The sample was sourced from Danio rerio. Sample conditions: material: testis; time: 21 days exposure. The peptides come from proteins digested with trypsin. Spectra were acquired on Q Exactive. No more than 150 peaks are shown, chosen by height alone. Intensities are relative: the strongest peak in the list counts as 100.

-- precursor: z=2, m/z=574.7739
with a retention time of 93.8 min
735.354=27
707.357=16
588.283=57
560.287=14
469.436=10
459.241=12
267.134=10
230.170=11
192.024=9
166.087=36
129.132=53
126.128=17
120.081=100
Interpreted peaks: y1 +F (166.087), y2 +T (267.134), b2 +[+229.1629]-DN (459.241), b3 +E (588.283), b4 +F (735.354), a3 (560.287), a4 (707.357), Imm-F (120.081), whole tag (230.170), reporter (126.128), reporter (129.132)
Best match: [+229.1629]-DNEFFTF (almost certain, 99%)
Chemical formula: C52[13C]4H74N9[15N]O16
Matched intensity: 95%
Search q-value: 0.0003
Protein: Cochlin isoform X1 (coch, A0AC58HMA5)
Position in protein: 330-336
Species: Danio rerio
Cleavage: one end was not made by the enzyme